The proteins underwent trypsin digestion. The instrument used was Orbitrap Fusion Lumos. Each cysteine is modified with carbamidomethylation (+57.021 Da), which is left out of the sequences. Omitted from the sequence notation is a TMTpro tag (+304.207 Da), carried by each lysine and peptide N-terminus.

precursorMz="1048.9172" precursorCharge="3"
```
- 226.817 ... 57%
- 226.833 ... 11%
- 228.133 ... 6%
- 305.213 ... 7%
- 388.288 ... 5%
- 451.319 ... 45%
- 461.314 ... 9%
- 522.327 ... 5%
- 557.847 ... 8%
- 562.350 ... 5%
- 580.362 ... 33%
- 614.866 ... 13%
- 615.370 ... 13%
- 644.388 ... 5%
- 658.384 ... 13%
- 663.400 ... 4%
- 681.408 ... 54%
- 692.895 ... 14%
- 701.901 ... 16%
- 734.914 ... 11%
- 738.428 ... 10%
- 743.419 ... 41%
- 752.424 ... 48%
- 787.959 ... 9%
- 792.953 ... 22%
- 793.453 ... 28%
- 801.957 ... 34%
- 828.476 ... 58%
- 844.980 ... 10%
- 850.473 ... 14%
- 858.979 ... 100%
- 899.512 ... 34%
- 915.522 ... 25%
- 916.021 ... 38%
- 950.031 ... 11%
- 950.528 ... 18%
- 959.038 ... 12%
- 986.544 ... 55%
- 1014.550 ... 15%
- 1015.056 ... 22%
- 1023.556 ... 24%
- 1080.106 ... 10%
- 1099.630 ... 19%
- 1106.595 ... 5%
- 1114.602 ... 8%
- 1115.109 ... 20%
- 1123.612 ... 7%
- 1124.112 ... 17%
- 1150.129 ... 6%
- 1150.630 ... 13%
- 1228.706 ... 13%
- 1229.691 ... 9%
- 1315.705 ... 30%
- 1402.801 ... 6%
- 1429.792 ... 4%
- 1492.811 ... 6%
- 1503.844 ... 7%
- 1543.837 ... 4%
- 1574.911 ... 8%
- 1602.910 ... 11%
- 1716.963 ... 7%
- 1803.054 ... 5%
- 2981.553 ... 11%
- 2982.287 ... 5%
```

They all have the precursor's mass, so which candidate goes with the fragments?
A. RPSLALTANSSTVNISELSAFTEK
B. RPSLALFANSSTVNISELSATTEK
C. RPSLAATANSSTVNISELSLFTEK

Pick A, RPSLALTANSSTVNISELSAFTEK.

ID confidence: confident, 99%
Marked peaks:
- 228.133: internal NI
- 305.213: cleaved tag
- 451.319: y1
- 461.314: b1
- 522.327: b7 2+
- 557.847: b8 2+
- 562.350: y2-H2O
- 580.362: y2
- 614.866: b9 2+
- 615.370: b9 2+ M+1
- 658.384: b10 2+
- 663.400: y3-H2O
- 681.408: y3
- 692.895: b11-H2O 2+
- 701.901: b11 2+
- 743.419: b12-H2O 2+
- 752.424: b12 2+
- 792.953: b13-H2O 2+
- 793.453: b13-H2O 2+ M+1
- 801.957: b13 2+
- 828.476: y4
- 850.473: b14-NH3 2+
- 858.979: b14 2+
- 899.512: y5
- 915.522: b15 2+
- 916.021: b15 2+ M+1
- 950.031: b16-H2O 2+
- 950.528: b16-NH3 2+
- 959.038: b16 2+
- 986.544: y6
- 1014.550: b17-H2O 2+
- 1015.056: b17-H2O 2+ M+1
- 1023.556: b17 2+
- 1080.106: b18 2+
- 1099.630: y7
- 1114.602: b19-H2O 2+
- 1115.109: b19-NH3 2+
- 1123.612: b19 2+
- 1124.112: b19 2+ M+1
- 1150.129: b20-H2O 2+
- 1150.630: b20-NH3 2+
- 1315.705: y9
- 1402.801: b11
- 1503.844: b12
- 1574.911: a13
- 1602.910: b13
- 1716.963: b14